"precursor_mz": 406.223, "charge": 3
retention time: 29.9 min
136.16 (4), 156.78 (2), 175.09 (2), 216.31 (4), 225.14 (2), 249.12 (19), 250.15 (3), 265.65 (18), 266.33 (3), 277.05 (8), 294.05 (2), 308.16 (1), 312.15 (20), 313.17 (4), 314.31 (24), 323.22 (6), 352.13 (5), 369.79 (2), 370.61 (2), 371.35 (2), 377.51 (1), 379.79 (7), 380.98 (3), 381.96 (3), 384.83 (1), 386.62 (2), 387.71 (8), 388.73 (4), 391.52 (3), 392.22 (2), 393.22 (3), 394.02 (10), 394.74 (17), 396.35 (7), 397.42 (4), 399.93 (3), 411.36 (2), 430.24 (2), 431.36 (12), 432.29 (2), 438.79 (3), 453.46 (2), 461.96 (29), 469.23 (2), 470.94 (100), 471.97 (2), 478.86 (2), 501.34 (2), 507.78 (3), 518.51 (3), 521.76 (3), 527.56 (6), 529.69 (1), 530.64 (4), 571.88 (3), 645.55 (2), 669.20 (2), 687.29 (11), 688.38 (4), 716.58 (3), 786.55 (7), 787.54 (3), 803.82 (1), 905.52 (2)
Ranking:
1) YIHSADVIHR[+6.0201], probability 0.50
2) YIHSADVLHR[+6.0201], probability 0.50
Leucine and isoleucine cannot be told apart here.
Precursor neutral mass: 1215.647 Da
Matched peaks for the leading candidate:
136.16 (4) <?>, 156.78 (2) <?>, 175.09 (2) <?>, 216.31 (4) <?>, 225.14 (2) <?>, 249.12 (19) <a2>, 250.15 (3) <?>, 265.65 (18) <y4^2>, 266.33 (3) <?>, 277.05 (8) <b2>, 294.05 (2) <?>, 308.16 (1) <?>, 312.15 (20) <?>, 313.17 (4) <?>, 314.31 (24) <y5-H2O^2 or y8^3>, 323.22 (6) <y5^2>, 352.13 (5) <?>, 369.79 (2) <?>, 370.61 (2) <?>, 371.35 (2) <?>, 377.51 (1) <?>, 379.79 (7) <?>, 380.98 (3) <?>, 381.96 (3) <?>, 384.83 (1) <?>, 386.62 (2) <?>, 387.71 (8) <?>, 388.73 (4) <?>, 391.52 (3) <?>, 392.22 (2) <?>, 393.22 (3) <?>, 394.02 (10) <?>, 394.74 (17) <?>, 396.35 (7) <b3-H2O>, 397.42 (4) <?>, 399.93 (3) <?>, 411.36 (2) <?>, 430.24 (2) <?>, 431.36 (12) <y3>, 432.29 (2) <y3 13C>, 438.79 (3) <?>, 453.46 (2) <?>, 461.96 (29) <y8-H2O^2>, 469.23 (2) <?>, 470.94 (100) <y8^2>, 471.97 (2) <?>, 478.86 (2) <?>, 501.34 (2) <?>, 507.78 (3) <?>, 518.51 (3) <?>, 521.76 (3) <?>, 527.56 (6) <y9^2>, 529.69 (1) <?>, 530.64 (4) <?>, 571.88 (3) <?>, 645.55 (2) <y5>, 669.20 (2) <?>, 687.29 (11) <b6>, 688.38 (4) <b6 13C>, 716.58 (3) <y6>, 786.55 (7) <?>, 787.54 (3) <?>, 803.82 (1) <?>, 905.52 (2) <?>

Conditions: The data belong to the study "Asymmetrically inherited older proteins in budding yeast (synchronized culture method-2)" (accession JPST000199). The sample originates from Saccharomyces cerevisiae. Digestion protease: trypsin. Instrument for these spectra: LTQ Orbitrap. Expect fragment mass errors of up to 0.5 m/z.